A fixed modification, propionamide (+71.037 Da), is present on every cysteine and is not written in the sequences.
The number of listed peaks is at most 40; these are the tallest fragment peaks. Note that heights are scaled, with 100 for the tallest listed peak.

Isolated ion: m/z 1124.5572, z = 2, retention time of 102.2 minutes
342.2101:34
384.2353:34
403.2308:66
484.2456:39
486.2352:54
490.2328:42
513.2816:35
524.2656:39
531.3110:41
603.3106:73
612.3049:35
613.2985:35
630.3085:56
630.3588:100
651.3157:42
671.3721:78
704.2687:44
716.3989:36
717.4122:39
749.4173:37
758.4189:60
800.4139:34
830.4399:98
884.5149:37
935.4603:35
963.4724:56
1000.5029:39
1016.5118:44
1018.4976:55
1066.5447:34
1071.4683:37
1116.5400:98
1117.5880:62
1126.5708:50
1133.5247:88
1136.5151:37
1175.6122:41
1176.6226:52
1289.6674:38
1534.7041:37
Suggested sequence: FVQDLLNWVDEMQVQLDR
How sure: 99%
Mods: none
Formula: C100H154N26O31S
Precursor mass error: +0.2 ppm
Backbone bonds with an ion: 10 of 17
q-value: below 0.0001
Source protein: Dystonin (DST, Q03001)
Observed mass: 2247.100 Da
Ion assignments: {"y5": 630.3588, "b7": 830.4399, "y9": 1133.5247, "b5": 603.3106, "y3": 403.2308, "y6": 758.4189, "y8": 1018.4976, "b8": 1016.5118, "b4": 490.2328, "y8-H2O": 1000.5029, "b6": 716.3989, "y4-H2O": 513.2816}

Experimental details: Organism: Homo sapiens. Experimental condition: material: cerebral cortex; clinical group: Alzheimer disease; extract: sarkosyl-insoluble fraction. The peptides come from proteins digested with trypsin. MS used: timsTOF Pro.